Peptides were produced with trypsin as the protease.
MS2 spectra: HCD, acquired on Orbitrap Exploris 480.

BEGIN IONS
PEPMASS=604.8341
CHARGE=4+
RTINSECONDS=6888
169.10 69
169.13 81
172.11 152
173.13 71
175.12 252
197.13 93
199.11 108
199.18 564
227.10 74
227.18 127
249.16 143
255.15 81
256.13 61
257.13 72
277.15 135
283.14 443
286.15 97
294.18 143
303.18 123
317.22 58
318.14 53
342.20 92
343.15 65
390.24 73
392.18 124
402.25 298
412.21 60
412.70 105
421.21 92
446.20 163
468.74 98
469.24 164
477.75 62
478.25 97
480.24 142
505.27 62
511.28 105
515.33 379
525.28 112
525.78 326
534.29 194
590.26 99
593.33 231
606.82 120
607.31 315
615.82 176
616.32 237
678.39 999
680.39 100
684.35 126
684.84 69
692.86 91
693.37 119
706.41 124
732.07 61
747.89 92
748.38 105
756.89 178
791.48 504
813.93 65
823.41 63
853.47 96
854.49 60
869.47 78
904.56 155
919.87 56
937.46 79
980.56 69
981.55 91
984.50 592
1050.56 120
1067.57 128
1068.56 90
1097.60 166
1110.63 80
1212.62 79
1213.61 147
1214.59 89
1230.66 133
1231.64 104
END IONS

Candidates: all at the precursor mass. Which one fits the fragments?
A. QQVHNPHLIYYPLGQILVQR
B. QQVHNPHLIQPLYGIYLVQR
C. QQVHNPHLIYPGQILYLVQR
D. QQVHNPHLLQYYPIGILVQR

Candidate C.

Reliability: very high
Peaks accounted for:
175.12  y1
199.18  int. LI-CO
227.18  int. LI
249.16  int. IY-CO
257.13  b2
277.15  int. IY
283.14  int. PGQ
286.15  y2-NH3
303.18  y2
318.14  int. YPG
390.24  int. LIY
402.25  y3
412.21  b7-H2O++
412.70  b7-NH3++
421.21  b7++
446.20  int. YPGQ
468.74  b8-H2O++
469.24  b8-NH3++
477.75  b8++
515.33  y4
525.28  b9-H2O++
525.78  b9-NH3++
534.29  b9++
590.26  b5-NH3
606.82  b10-H2O++
607.31  b10-NH3++
615.82  b10++
616.32  b10++ iso1
678.39  y5
684.35  b12-NH3++
692.86  b12++
693.37  b12++ iso1
747.89  b13-H2O++
748.38  b13-NH3++
756.89  b13++
791.48  y6
823.41  b7-H2O
904.56  y7
937.46  b8-NH3
1050.56  b9-NH3
1067.57  b9
1212.62  b10-H2O
1213.61  b10-NH3
1230.66  b10